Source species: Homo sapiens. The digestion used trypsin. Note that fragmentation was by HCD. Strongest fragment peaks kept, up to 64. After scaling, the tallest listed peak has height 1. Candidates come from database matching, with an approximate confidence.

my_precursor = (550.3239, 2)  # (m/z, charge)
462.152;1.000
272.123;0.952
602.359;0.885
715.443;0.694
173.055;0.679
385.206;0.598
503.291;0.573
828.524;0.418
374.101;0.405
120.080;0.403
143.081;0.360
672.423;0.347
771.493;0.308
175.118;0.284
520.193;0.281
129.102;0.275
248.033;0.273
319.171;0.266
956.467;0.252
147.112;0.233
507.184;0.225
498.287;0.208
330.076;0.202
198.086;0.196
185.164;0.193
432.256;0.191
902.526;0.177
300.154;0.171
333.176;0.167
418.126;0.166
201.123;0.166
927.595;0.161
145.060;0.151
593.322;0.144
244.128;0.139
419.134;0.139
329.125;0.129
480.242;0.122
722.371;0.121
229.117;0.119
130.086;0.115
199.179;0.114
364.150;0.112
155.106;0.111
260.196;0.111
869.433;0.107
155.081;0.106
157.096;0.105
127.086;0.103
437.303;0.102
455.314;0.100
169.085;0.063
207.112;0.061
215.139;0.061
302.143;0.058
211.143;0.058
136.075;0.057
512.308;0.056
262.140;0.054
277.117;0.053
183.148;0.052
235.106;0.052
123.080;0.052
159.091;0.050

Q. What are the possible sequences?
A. (+43.01)-EVLLVALGSR (0.99)

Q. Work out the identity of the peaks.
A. 145.060 a_1, 173.055 b_1, 175.118 y_1, 244.128 a_2, 272.123 b_2, 302.143 y_3-NH3, 319.171 y_3, 385.206 b_3, 432.256 y_4, 498.287 b_4, 503.291 y_5, 602.359 y_6, 715.443 y_7, 828.524 y_8, 927.595 y_9

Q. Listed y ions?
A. y1, y3, y4, y5, y6, y7, y8 and y9.

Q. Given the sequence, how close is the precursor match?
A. With a calculated m/z of 550.3271, the error comes to -5.9 ppm.

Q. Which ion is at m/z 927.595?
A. The peak at m/z 927.595 is y_9: the last 9 residues (VLLVALGSR), charge 1+.

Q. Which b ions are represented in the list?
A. b1, b2, b3 and b4.